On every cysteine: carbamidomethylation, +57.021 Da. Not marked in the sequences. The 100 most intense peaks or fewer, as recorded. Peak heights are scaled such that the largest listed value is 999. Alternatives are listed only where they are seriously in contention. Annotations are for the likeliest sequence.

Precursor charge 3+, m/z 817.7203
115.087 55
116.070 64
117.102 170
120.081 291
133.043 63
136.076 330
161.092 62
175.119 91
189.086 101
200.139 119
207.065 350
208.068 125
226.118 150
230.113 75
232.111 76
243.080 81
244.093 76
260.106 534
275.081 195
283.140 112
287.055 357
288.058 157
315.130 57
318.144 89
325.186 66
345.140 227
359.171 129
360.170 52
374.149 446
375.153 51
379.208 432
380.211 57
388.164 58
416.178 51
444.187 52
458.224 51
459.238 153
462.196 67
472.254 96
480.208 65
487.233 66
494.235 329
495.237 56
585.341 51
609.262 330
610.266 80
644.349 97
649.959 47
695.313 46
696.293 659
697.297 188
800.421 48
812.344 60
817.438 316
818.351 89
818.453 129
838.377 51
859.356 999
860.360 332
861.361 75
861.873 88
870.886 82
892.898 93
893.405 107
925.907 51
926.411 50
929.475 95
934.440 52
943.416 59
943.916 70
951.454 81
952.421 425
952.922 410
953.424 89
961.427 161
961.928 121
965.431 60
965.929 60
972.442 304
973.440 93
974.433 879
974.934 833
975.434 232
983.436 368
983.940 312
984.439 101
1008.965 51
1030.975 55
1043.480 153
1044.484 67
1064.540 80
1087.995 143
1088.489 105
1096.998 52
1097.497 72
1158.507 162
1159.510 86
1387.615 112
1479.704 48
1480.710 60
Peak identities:
ion	m/z
y1 +R	175.119
y3 +FG	379.208
y4 +N(+0.98)	494.235
y5 +N(+0.98)	609.262
y6 +S	696.293
y7 +Y	859.356
y8 +I	972.442
y9 +A	1043.480
y10 +D	1158.507
y12 +TQ	1387.615
b2 +ST	189.086
b5 +FGS	480.208
b8 +PFN	838.377
b9 +L	951.454
b10 +L	1064.540
b14	1479.704
b3-H2O	318.144
b5-H2O	462.196
a2	161.092
QDA internal	315.130
TQD internal	345.140
PFN internal	359.171
TQDA internal	416.178
LTQD internal	458.224
PFNL internal	472.254
PFNLL internal	585.341
imm. F	120.081
imm. Y	136.076
y3 M+1	380.211
y4 M+1	495.237
y5 M+1	610.266
y6 M+1	697.297
y7 M+1	860.360
y7 M+2	861.361
y8 M+1	973.440
y9 M+1	1044.484
y10 M+1	1159.510
b14 M+1	1480.710
Candidate peptides:
1. STFGSPFNLLTQDAIYSN(+0.98)N(+0.98)FGR | 0.99
Modifications: deamidation on N18 and deamidation on N19
Calculated monoisotopic mass: 2450.1390 Da
Mass error: +0.0 ppm
Matched intensity: 40%
Cleavages seen: 14 of 21
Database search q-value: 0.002
Order not fixed by the main ion series: S1-T2, F3-S5, P6-N8, T11-Q12, F20-G21

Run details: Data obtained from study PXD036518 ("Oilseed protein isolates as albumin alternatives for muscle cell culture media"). Recorded for this sample: organism: Brassica napus; material: rapeseed protein isolate; extract: alkaline extraction, acid precipitation, soluble at pH 7.2, ultrafiltration 3 kDa. The proteins were cleaved with trypsin. Acquisition: HCD on Orbitrap Exploris 480.